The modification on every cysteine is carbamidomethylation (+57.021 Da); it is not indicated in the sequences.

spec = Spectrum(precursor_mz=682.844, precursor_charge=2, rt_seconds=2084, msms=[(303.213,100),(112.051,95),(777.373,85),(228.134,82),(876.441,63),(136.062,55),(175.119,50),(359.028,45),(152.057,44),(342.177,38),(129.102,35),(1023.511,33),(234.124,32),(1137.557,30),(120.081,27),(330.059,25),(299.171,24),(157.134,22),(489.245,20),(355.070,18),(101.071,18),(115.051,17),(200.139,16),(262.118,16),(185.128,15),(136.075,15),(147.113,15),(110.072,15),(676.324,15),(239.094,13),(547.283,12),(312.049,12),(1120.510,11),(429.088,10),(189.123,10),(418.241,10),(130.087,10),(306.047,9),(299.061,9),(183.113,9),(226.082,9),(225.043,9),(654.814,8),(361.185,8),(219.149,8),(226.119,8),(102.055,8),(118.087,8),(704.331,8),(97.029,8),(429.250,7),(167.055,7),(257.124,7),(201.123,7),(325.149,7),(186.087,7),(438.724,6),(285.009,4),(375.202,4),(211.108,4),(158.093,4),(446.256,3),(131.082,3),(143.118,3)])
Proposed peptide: (+43.01)-AINFVTEEDKR
Estimated probability: 99%
Mods: carbamylation on the N-terminus
Calculated monoisotopic mass: 1363.6732 Da
Protein's organism: Homo sapiens
Residues the ladder does not order: none
Explained peaks: y1 175.119; y2 303.213; y3 418.241; y4 547.283; y5 676.324; y6 777.373; y7 876.441; y7++ 438.724; y8 1023.511; y9 1137.557; b1 115.051; b2 228.134; b3 342.177; b4 489.245; y1-NH3 158.093; b3-NH3 325.149; a2 200.139; VT-H2O internal 183.113; VT internal 201.123; NF-CO internal 234.124; NF internal 262.118; NFV internal 361.185; INF internal 375.202; E immonium 102.055; F immonium 120.081

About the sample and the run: Sample origin: Homo sapiens. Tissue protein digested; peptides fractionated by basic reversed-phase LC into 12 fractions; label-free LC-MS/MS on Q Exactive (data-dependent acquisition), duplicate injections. Sample conditions: material: lung tissue; clinical group: lung squamous cell carcinoma tumor; method: label-free LC-MS/MS, Q Exactive, basic reversed-phase fractionation; fraction: bRPLC fraction 05. Fragmentation was done with HCD.